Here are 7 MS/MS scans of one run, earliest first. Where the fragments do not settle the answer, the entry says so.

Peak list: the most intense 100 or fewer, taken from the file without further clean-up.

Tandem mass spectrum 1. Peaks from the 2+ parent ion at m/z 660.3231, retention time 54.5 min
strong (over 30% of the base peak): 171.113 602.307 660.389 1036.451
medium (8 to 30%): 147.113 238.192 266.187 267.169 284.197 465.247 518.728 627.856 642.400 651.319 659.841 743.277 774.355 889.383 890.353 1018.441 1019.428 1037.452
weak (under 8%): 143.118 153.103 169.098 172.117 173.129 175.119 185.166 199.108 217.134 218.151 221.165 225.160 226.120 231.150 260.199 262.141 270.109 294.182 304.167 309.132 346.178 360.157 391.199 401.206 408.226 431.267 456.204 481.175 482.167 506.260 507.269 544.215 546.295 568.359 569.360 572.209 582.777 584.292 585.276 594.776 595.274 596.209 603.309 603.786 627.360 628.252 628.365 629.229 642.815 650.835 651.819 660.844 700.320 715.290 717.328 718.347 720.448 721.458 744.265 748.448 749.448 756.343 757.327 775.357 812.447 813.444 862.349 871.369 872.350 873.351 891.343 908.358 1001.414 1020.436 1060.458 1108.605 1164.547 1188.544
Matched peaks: 147.113: y1; 294.182: y2; 408.226: y3; 465.247: y4; 602.307: y5; 717.328: y6; 774.355: y7; 889.383: y8; 1036.451: y9; 518.728: y9^2; 1164.547: y10; 582.777: y10^2; 284.197: b2; 431.267: b3; 546.295: b4; 718.347: b6; 391.199: y3-NH3; 585.276: y5-NH3; 756.343: y7-H2O; 757.327: y7-NH3; 871.369: y8-H2O; 872.350: y8-NH3; 1018.441: y9-H2O; 1019.428: y9-NH3; 266.187: b2-H2O; 267.169: b2-NH3; 651.319: parent-H2O^2; 309.132: int. HGN; 456.204: int. HGNF; 603.309: y5 iso1; 651.819: parent-H2O^2 iso1; 775.357: y7 iso1; 873.351: y8-NH3 iso1; 1020.436: y9-NH3 iso1; 1037.452: y9 iso1
Rank 1: (+42.01)-LKFDGDHGNFK (confidence 80%) or something unlisted (confidence 20%)

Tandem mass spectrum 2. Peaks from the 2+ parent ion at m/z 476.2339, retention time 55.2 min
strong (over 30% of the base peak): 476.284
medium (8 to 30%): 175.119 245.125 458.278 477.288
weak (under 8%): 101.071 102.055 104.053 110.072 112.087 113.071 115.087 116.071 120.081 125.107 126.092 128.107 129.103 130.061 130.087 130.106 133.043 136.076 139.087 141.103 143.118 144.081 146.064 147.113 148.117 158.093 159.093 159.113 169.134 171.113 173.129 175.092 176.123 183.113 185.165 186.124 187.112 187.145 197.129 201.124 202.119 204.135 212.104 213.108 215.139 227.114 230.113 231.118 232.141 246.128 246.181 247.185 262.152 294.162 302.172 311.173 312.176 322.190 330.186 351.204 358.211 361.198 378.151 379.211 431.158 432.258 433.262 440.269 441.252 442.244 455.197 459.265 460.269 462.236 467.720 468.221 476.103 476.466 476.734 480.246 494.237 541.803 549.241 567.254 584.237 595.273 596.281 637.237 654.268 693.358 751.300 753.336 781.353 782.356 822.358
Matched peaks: 147.113: y1; 204.135: y2; 351.204: y3; 480.246: y4; 595.273: y5; 781.353: y6; 171.113: b1; 129.103: y1-H2O; 130.087: y1-NH3; 186.124: y2-H2O; 462.236: y4-H2O; 455.197: b3-NH3; 584.237: b4-NH3; 143.118: a1; 467.720: parent-NH3^2; 102.055: immonium E; 120.081: immonium F; 159.093: immonium W; 130.106: y1-H2O iso1; 148.117: y1 iso1; 468.221: parent-NH3^2 iso1; 596.281: y5 iso1; 782.356: y6 iso1
Rank 1: (+42.01)-KWDEFGK (confidence 70%) or K(+42.01)WDEFGK (confidence 5%) or something unlisted (confidence 25%)

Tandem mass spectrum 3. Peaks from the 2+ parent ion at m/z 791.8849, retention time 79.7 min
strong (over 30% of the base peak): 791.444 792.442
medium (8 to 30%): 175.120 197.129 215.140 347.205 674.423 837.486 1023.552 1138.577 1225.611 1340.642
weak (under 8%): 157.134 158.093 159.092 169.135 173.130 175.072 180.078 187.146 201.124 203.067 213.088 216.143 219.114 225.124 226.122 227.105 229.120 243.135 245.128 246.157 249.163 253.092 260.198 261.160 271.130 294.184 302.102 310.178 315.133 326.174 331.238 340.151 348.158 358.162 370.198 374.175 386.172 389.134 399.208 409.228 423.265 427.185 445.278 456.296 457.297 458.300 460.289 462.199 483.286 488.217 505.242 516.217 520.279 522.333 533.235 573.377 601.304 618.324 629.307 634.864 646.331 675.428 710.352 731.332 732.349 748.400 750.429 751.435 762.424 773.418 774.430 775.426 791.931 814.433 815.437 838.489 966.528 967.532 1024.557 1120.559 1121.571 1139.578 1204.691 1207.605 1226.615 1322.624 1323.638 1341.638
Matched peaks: 175.120: y1; 246.157: y2; 347.205: y3; 460.289: y4; 573.377: y5; 674.423: y6; 837.486: y7; 966.528: y8; 1023.552: y9; 1138.577: y10; 1225.611: y11; 1340.642: y12; 243.135: b2; 358.162: b3; 158.093: y1-NH3; 1120.559: y10-H2O; 1207.605: y11-H2O; 1322.624: y12-H2O; 225.124: b2-H2O; 340.151: b3-H2O; 427.185: b4-H2O; 215.140: a2; 175.072: int. DS-CO; 201.124: int. LD-CO; 203.067: int. DS; 229.120: int. LD; 302.102: int. N(+0.98)GE; 389.134: int. SN(+0.98)GE; 216.143: a2 iso1; 675.428: y6 iso1; 838.489: y7 iso1; 967.532: y8 iso1; 1024.557: y9 iso1; 1121.571: y10-H2O iso1; 1139.578: y10 iso1; 1226.615: y11 iso1; 1323.638: y12-H2O iso1; 1341.638: y12 iso1
Rank 1: ELDSN(+0.98)GEYTLITAR (confidence 99%)
Precursor error: +1.9 ppm
Stretches of unproven order: E1-L2

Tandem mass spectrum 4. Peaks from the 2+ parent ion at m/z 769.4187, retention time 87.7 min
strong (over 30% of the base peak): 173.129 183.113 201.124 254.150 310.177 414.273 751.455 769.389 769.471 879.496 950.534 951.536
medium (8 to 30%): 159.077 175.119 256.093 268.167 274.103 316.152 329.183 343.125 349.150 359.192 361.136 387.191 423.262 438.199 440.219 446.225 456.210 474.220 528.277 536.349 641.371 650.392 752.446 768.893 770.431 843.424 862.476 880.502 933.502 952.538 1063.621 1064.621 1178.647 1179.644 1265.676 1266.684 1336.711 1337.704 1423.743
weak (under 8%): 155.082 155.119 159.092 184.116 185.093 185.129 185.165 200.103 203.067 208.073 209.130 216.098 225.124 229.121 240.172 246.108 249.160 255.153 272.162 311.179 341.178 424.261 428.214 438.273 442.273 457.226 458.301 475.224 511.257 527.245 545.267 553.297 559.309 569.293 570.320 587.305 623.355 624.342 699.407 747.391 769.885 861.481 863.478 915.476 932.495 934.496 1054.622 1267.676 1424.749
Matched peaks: 310.177: y2; 423.262: y3; 536.349: y4; 650.392: y5; 879.496: y7; 950.534: y8; 1063.621: y9; 1178.647: y10; 1265.676: y11; 1336.711: y12; 1423.743: y13; 201.124: b2; 272.162: b3; 359.192: b4; 474.220: b5; 587.305: b6; 861.481: y7-H2O; 862.476: y7-NH3; 933.502: y8-NH3; 624.342: y11-H2O^2; 183.113: b2-H2O; 254.150: b3-H2O; 341.178: b4-H2O; 456.210: b5-H2O; 569.293: b6-H2O; 173.129: a2; 446.225: a5; 559.309: a6; 159.077: int. SA; 185.129: int. IA; 200.103: int. AQ; 203.067: int. SD; 216.098: int. TN; 229.121: int. DI; 246.108: int. SAS; 256.093: int. ASD-H2O; 274.103: int. ASD; 316.152: int. SDI; 329.183: int. TNL; 361.136: int. SASD; 387.191: int. ASDI; 428.214: int. DIAQ; 184.116: b2-H2O iso1; 255.153: b3-H2O iso1; 311.179: y2 iso1; 424.261: y3 iso1; 475.224: b5 iso1; 863.478: y7-NH3 iso1; 880.502: y7 iso1; 951.536: y8 iso1; 952.538: y8 iso2; 1064.621: y9 iso1; 1179.644: y10 iso1; 1266.684: y11 iso1; 1337.704: y12 iso1; 1424.749: y13 iso1
Rank 1: LSASDIAQTNLLYK with an M+1 precursor (confidence 99%)
Source protein: Metalloendopeptidase (A0A8R2QTP8)
Taxon: Bombyx mori
Stretches of unproven order: Q8-T9, Y13-K14

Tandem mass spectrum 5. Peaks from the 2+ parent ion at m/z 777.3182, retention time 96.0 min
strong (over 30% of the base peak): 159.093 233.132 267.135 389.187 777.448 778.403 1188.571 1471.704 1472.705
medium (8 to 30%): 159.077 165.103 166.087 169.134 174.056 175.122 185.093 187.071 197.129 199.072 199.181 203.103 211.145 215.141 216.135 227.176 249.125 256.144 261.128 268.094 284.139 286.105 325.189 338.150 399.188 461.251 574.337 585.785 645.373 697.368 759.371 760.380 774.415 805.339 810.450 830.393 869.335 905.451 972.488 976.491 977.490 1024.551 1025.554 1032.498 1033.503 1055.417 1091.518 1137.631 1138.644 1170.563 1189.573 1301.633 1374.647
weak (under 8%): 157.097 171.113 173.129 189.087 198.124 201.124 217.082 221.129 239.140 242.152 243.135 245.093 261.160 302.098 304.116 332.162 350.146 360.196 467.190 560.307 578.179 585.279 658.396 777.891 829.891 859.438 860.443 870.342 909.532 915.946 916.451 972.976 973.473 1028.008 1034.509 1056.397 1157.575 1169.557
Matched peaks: 166.087: y1; 267.135: y2; 187.071: b2; 302.098: b3; 578.179: b5; 869.335: b7; 1055.417: b8; 249.125: y2-H2O; 805.339: b7-CH4SO; 159.077: a2; 159.093: immonium W; 870.342: b7 iso1
Rank 1: ADDEM(+15.99)KYWMTTF (confidence 85%) or something unlisted (confidence 15%)
Precursor error: +0.3 ppm
Source protein: Carboxylic ester hydrolase (JHE, Q8WSJ5)
Taxon: Bombyx mori
Termini: one end was not made by the enzyme
Stretches of unproven order: A1-D2, E4-M5, K6-Y7, M9-T10

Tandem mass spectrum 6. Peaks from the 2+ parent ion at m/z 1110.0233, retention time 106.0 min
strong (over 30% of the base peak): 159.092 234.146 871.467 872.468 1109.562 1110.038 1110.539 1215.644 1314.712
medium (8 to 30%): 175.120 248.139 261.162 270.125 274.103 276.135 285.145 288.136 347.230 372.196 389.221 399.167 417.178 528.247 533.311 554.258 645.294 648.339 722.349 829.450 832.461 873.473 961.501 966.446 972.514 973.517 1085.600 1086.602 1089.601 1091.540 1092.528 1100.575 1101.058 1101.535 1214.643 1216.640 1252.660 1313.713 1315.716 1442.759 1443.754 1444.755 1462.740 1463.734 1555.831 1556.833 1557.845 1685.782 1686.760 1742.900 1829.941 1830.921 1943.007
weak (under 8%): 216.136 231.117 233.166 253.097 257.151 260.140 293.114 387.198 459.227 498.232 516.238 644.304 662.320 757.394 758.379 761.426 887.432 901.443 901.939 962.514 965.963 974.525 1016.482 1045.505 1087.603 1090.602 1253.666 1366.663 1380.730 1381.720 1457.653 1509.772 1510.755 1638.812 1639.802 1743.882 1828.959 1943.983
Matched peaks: 234.146: y2; 347.230: y3; 533.311: y4; 648.339: y5; 761.426: y6; 832.461: y7; 961.501: y8; 1089.601: y9; 1252.660: y10; 1380.730: y11; 1509.772: y12; 1638.812: y13; 901.443: y14^2; 965.963: y15^2; 1016.482: y16^2; 288.136: b2; 417.178: b3; 216.136: y2-H2O; 270.125: b2-H2O; 399.167: b3-H2O; 260.140: a2; 159.092: immonium W; 901.939: y14^2 iso1; 1090.602: y9 iso1; 1253.666: y10 iso1; 1639.802: y13 iso1
Rank 1: WTEYEEQYKEALDWLSK with an M+1 precursor (confidence 99%)
Stretches of unproven order: S16-K17

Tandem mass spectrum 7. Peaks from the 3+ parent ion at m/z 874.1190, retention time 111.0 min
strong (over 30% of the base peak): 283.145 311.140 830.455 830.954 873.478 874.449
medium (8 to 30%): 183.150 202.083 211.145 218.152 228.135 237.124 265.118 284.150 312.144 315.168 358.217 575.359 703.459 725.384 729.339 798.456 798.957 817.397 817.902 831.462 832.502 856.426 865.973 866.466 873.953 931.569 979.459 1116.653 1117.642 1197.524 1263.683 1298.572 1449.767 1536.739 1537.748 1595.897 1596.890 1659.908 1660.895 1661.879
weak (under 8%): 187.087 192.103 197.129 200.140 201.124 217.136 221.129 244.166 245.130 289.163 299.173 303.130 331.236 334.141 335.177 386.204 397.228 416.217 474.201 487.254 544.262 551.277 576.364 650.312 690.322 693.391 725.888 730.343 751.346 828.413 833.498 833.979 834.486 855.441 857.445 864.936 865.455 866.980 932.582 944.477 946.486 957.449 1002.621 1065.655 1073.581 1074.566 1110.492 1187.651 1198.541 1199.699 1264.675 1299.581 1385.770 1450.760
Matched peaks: 218.152: y2; 331.236: y3; 575.359: y5; 703.459: y6; 832.502: y7; 931.569: y8; 1116.653: y10; 1263.683: y11; 1449.767: y12; 725.384: y12^2; 1659.908: y14; 830.455: y14^2; 865.973: y15^2; 1073.581: y19^2; 311.140: b2; 474.201: b3; 200.140: y2-H2O; 201.124: y2-NH3; 1385.770: y12-CH4SO; 693.391: y12-CH4SO^2; 1595.897: y14-CH4SO; 798.456: y14-CH4SO^2; 833.979: y15-CH4SO^2; 283.145: a2; 183.150: int. PL-CO; 202.083: int. SN; 211.145: int. PL; 217.136: int. PF-CO; 228.135: int. NL; 237.124: int. YT-CO; 245.130: int. PF; 265.118: int. YT; 299.173: int. NLA; 303.130: int. TSN; 315.168: int. SNL; 358.217: int. PFL; 386.204: int. SNLA; 397.228: int. PLW; 416.217: int. TSNL; 544.262: int. PLWM(+15.99); 284.150: a2 iso1; 312.144: b2 iso1; 576.364: y5 iso1; 725.888: y12^2 iso1; 798.957: y14-CH4SO^2 iso1; 830.954: y14^2 iso1; 831.462: y14^2 iso2; 834.486: y15-CH4SO^2 iso1; 1264.675: y11 iso1; 1450.760: y12 iso1; 1596.890: y14-CH4SO iso1
Rank 1: YFYTSNLAPLWM(+15.99)NAVEKPFLAK with an M+1 precursor (confidence 98%)
Source protein: Trehalase (P32358)
Taxon: Bombyx mori
Stretches of unproven order: Y1-F2, T4-L7, P9-L10, N13-A14, P18-F19, A21-K22

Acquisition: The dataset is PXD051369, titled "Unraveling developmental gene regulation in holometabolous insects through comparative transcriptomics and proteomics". Species sampled: Bombyx mori. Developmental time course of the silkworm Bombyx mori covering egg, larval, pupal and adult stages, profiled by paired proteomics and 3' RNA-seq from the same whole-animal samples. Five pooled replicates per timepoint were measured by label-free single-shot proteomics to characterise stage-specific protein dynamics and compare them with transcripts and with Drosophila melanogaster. Recorded for this sample: material: whole animal; time: pupa, day 3 post-pupation; stage: pupa. Proteins were digested with trypsin. Instrument: Orbitrap Exploris 480, HCD.